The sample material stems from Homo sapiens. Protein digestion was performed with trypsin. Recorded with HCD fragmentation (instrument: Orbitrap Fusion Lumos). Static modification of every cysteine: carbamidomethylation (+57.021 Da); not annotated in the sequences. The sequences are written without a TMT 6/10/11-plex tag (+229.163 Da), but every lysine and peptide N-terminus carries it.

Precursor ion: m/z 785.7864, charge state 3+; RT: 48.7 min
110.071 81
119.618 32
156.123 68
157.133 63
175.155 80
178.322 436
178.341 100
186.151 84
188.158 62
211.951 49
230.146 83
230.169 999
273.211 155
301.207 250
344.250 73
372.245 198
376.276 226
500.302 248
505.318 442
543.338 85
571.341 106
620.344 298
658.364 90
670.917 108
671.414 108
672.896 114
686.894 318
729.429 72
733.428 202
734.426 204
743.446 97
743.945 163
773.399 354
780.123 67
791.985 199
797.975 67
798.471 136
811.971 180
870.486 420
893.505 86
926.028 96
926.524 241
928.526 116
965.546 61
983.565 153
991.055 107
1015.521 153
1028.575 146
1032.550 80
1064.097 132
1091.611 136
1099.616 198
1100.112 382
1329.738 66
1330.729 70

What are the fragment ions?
[(376.276, "y1 +K"), (505.318, "y2 +E"), (620.344, "y3 +D"), (733.428, "y4 +L"), (870.486, "y5 +H"), (983.565, "y6 +I"), (670.917, "y7++ +K"), (791.985, "y9++ +LE"), (928.526, "y12++ +ASD"), (301.207, "b1 +A"), (372.245, "b2 +A"), (500.302, "b3 +Q"), (571.341, "b4 +A"), (658.364, "b5 +S"), (773.399, "b6 +D"), (1015.521, "b8 +LE"), (686.894, "b9++ +K"), (743.446, "b10++ +I"), (811.971, "b11++ +H"), (926.028, "b13++ +LD"), (734.426, "b10-H2O++"), (273.211, "a1"), (344.250, "a2"), (110.071, "immonium H"), (230.169, "intact tag"), (671.414, "y7++ M+1"), (743.945, "b10++ M+1")]

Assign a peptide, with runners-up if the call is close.
AAQASDLEKIHLDEK
Reliability: 99%

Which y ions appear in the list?
y1, y2, y3, y4, y5, y6, y7, y9 and y12.

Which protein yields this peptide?
Transaldolase (TALDO1, P37837), residues 278 to 292.